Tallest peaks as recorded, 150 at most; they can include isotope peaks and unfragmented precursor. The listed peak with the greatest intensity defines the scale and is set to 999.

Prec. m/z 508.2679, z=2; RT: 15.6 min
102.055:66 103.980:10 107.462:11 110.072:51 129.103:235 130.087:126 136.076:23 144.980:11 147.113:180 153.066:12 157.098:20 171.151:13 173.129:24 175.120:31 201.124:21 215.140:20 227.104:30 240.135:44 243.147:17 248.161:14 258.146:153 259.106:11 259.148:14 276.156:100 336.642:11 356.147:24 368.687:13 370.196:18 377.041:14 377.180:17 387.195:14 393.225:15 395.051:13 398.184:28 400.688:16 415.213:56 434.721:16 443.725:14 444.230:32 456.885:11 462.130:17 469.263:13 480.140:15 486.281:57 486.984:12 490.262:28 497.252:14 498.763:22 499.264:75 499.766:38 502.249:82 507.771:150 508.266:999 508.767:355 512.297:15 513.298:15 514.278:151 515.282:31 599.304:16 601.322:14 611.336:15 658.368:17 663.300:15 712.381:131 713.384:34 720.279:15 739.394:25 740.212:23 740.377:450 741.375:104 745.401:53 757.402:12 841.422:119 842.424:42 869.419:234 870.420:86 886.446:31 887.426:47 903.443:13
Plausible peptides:
- [-17.0265]-QFRVPEEK: 99%
Calculated mass: 1014.5134 Da
Precursor mass error: +7.7 ppm
Share of listed intensity explained: 80%
Bonds covered: 6 of 7
Measured neutral mass: 1014.521 Da
Fragment ions: imm E at 102.055; y1-H2O at 129.103; y1-NH3 at 130.087; y1 at 147.113; internal-PE at 227.104; y2-H2O at 258.146; b2 at 259.106; y2-H2O 13C at 259.148; y2 at 276.156; internal-PEE at 356.147; y3-H2O at 387.195; b3-NH3 at 398.184; b3 at 415.213; y7-NH3 2+ at 444.230; a4 at 486.281; b4-NH3 at 497.252; prec-H2O 2+ at 499.264; prec-H2O 2+ 13C at 499.766; y4 at 502.249; prec 2+ at 508.266; prec 2+ 13C at 508.767; b4 at 514.278; b4 13C at 515.282; y5 at 601.322; b5 at 611.336; a6 at 712.381; a6 13C at 713.384; b6 at 740.377; b6 13C at 741.375; a7 at 841.422; a7 13C at 842.424; b7 at 869.419; b7 13C at 870.420

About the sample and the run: organism=Desulfofundulus sp. TPOSR. The sample: strain: TPOSR (DSM 110707); genome: GCF_011393055.1; material: cells; treatment: lactate (20 mM) as electron donor; time: mid-exponential phase. The sample was digested using trypsin. Mass spectrometer Orbitrap Exploris 480, fragmentation HCD.